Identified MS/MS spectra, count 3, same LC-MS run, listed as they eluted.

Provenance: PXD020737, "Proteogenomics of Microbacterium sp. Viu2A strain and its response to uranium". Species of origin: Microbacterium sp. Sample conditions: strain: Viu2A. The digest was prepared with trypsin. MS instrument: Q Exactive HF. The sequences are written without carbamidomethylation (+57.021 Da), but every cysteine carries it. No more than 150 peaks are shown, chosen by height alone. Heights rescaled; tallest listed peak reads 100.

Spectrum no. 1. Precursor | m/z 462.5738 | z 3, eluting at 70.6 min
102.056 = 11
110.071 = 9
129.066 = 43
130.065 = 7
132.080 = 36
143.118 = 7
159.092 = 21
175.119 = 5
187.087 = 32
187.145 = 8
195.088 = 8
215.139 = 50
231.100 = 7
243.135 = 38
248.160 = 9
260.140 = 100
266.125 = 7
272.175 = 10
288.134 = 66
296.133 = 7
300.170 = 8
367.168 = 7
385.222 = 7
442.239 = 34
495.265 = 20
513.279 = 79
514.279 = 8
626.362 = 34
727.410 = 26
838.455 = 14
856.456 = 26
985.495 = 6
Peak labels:
* 248.160 = y(2)
* 385.222 = y(3)
* 442.239 = y(4)
* 513.279 = y(5)
* 626.362 = y(6)
* 727.410 = y(7)
* 856.456 = y(8)
* 985.495 = y(9)
* 288.134 = b(2)
* 495.265 = y(5)-H2O
* 260.140 = a(2)
* 129.066 = int AG
* 187.145 = int TL-CO
* 195.088 = int GH
* 215.139 = int TL
* 243.135 = int LE
* 266.125 = int AGH
* 272.175 = int WL-CO
* 296.133 = int GHT
* 300.170 = int WL
* 102.056 = imm E
* 110.071 = imm H
* 159.092 = imm W
* 514.279 = y(5) isotope
Possible sequences: {"TWLEETLAGHTK": 0.99}
Monoisotopic mass: 1384.6987 Da | Precursor neutral mass: 1384.700 Da

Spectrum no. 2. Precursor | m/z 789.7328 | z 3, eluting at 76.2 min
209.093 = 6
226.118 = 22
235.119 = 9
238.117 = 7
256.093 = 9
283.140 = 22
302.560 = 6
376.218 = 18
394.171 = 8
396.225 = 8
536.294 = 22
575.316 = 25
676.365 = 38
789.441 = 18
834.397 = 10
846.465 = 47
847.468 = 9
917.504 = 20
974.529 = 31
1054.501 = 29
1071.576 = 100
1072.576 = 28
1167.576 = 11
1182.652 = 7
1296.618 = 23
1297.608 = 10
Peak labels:
* 376.218 = y(3)
* 575.316 = y(5)
* 676.365 = y(6)
* 846.465 = y(8)
* 917.504 = y(9)
* 974.529 = y(10)
* 1071.576 = y(11)
* 536.294 = y(11) 2+
* 834.397 = b(8)
* 1054.501 = b(10)
* 1167.576 = b(11)
* 1296.618 = b(12)
* 256.093 = b(3)-H2O
* 226.118 = int PGA
* 283.140 = int PGAG
* 396.225 = int PGAGL
* 847.468 = y(8) isotope
* 1072.576 = y(11) isotope
Possible sequences: {"GSEFDGKIYGIEPGAGLTAQTQK": 0.90}
Monoisotopic mass: 2366.1754 Da | Precursor neutral mass: 2366.177 Da

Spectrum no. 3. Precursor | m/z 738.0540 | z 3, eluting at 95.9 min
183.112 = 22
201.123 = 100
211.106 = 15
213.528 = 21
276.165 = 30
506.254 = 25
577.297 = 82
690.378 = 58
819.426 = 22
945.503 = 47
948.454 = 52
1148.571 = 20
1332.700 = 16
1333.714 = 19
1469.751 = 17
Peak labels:
* 276.165 = y(2)
* 506.254 = y(4)
* 577.297 = y(5)
* 690.378 = y(6)
* 819.426 = y(7)
* 948.454 = y(8)
* 1148.571 = y(10)
* 1332.700 = y(12)
* 1469.751 = y(13)
* 211.106 = b(2)-H2O
* 201.123 = a(2)
* 1333.714 = y(12) isotope
Possible sequences: {"EVSGVLSAHALSIEELATETR": 0.90}
Monoisotopic mass: 2211.1383 Da | Precursor neutral mass: 2211.140 Da